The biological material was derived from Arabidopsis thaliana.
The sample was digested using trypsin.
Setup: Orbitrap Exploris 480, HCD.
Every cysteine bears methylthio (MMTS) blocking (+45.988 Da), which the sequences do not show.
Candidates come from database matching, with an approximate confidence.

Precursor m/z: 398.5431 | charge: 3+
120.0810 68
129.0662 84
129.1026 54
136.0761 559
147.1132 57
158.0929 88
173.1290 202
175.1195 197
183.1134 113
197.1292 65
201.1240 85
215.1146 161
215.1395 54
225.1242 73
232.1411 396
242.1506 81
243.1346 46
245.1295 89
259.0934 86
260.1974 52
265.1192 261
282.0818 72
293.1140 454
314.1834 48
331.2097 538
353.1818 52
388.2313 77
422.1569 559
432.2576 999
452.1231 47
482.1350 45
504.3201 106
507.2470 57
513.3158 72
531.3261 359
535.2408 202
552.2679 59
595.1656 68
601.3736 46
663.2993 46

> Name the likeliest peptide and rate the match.
YEELQVTVGR
ID confidence: 0.99

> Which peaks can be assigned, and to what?
136.0761 [imm(Y)], 158.0929 [y1-NH3+], 173.1290 [int(VT-CO)], 175.1195 [y1+], 183.1134 [int(VT-H2O)], 201.1240 [int(VT)], 215.1146 [y2-NH3+], 215.1395 [int(EL-CO)], 225.1242 [int(EL-H2O)], 232.1411 [y2+], 242.1506 [int(LQ)], 243.1346 [int(EL)], 259.0934 [int(EE)], 265.1192 [a2+], 293.1140 [b2+], 314.1834 [y3-NH3+], 331.2097 [y3+], 422.1569 [b3+], 432.2576 [y4+], 507.2470 [a4+], 513.3158 [y5-H2O+], 531.3261 [y5+], 535.2408 [b4+], 663.2993 [b5+]

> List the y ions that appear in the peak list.
y1, y2, y3, y4 and y5.

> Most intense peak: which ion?
What appears at m/z 432.2576 is y4+, namely the last 4 residues (TVGR), charge 1+.

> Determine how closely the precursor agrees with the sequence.
The m/z should be 398.5435 in theory, so the error is -1.1 ppm.